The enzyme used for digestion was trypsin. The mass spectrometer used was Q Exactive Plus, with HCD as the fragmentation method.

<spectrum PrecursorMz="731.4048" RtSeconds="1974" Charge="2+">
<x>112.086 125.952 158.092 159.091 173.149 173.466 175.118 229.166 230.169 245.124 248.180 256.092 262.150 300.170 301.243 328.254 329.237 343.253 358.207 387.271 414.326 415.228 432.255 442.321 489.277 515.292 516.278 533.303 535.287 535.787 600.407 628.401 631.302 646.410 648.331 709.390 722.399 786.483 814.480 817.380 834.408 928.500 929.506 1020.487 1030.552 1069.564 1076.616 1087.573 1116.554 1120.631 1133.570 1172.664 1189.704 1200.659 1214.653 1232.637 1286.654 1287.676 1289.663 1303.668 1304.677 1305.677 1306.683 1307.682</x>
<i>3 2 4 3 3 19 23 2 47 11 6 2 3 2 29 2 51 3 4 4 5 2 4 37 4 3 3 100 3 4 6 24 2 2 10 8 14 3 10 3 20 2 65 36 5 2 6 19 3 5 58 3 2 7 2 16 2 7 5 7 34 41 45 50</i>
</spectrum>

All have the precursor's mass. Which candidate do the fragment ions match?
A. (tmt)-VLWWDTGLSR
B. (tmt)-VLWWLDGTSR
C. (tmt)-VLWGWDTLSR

Answer: A

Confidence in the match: 0.99
Marked peaks: 112.086: Imm-R-NH3 | 158.092: y1-NH3 | 159.091: Imm-W | 175.118: y1 | 230.169: cleaved tag | 245.124: y2-NH3 | 262.150: y2 | 300.170: internal LW | 301.243: a1 | 329.237: b1 | 358.207: y3-NH3 | 414.326: a2 | 415.228: y4-NH3 | 432.255: y4 | 442.321: b2 | 515.292: y5-H2O | 516.278: y5-NH3 | 533.303: y5 | 600.407: a3 | 628.401: b3 | 631.302: y6-NH3 | 648.331: y6 | 722.399: prec-H2O 2+ | 786.483: a4 | 814.480: b4 | 817.380: y7-NH3 | 834.408: y7 | 929.506: b5 | 1020.487: y8 | 1030.552: b6 | 1069.564: b7-H2O | 1087.573: b7 | 1116.554: y9-NH3 | 1133.570: y9 | 1172.664: a8 | 1200.659: b8
Another precursor seems to contribute: (tmt)-LFGVTTLDIVR (2+), giving 387.271: y3 | 646.410: b4 | 1076.616: b8 | 1120.631: y10 | 1189.704: b9